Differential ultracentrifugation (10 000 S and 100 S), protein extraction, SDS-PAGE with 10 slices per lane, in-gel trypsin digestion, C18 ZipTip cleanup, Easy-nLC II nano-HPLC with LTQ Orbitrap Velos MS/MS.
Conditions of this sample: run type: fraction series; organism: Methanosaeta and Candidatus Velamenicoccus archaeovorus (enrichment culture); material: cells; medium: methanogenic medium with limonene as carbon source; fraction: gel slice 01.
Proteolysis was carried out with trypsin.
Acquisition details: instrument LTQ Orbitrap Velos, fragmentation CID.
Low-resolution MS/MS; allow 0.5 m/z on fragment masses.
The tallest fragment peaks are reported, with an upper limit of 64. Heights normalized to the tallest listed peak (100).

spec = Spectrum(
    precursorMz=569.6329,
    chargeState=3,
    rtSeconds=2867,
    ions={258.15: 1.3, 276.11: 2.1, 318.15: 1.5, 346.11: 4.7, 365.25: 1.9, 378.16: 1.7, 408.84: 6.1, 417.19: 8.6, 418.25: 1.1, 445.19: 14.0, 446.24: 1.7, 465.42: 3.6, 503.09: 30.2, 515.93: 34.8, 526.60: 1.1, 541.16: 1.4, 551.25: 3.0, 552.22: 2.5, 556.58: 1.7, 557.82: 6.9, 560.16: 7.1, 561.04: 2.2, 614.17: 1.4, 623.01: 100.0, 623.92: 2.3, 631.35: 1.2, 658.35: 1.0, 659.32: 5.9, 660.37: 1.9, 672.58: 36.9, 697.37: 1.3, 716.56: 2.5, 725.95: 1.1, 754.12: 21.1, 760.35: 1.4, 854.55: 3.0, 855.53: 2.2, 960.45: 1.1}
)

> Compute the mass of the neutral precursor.
The value is 1705.877 Da, the product of (m/z − 1.00728) and 3.

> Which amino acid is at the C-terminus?
K, lysine.

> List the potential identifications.
EAYVDVTLSPLKDEK
Confidence: confident

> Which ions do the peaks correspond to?
276.11 is y2 | 346.11 is b3-H2O | 408.84 is y7^2 | 445.19 is b4-H2O | 446.24 is b4-H2O 13C | 465.42 is y8^2 | 503.09 is y13^3 | 515.93 is y9^2 | 560.16 is b5-H2O | 561.04 is b5-H2O 13C | 623.01 is y11^2 | 672.58 is y12^2 | 716.56 is b13^2 | 754.12 is y13^2

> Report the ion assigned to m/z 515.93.
The m/z 515.93 peak is y9^2, meaning the last 9 residues (TLSPLKDEK), charge 2+.

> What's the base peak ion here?
You are looking at y11^2 at m/z 623.01, which corresponds to the last 11 residues (DVTLSPLKDEK), charge 2+.